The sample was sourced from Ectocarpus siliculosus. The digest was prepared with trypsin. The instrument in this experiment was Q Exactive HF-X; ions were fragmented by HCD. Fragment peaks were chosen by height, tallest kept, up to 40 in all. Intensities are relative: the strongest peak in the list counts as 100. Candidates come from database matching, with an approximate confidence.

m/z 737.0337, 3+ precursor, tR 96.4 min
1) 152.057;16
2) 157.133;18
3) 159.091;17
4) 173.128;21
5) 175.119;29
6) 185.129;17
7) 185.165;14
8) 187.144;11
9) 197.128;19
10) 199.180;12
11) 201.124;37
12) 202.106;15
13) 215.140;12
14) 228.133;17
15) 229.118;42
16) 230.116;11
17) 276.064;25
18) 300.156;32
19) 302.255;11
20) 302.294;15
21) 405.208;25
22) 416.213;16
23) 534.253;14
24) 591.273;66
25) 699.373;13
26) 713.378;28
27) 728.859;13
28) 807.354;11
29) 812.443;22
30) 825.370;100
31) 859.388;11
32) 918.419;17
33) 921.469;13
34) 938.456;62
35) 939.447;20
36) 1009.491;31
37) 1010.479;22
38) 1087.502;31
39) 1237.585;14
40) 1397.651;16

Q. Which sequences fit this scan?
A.
1) VEALTQAVC[Carbamidomethyl]DLALSFGEGGGSK (confident, 99%)

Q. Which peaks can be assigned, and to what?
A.
405.21: y5
534.25: y6
591.27: y7
825.37: y9
938.46: y10
1009.49: y11
1237.59: y13
1397.65: y14
229.12: b2
300.16: b3
713.38: b7
812.44: b8
1087.50: b10
807.35: y9-H2O
201.12: a2
157.13: int(AL-CO)
185.13: int(AL)
187.14: int(LT-CO)
197.13: int(LT-H2O)
215.14: int(LT)
276.06: int(C[Carbamidomethyl]D)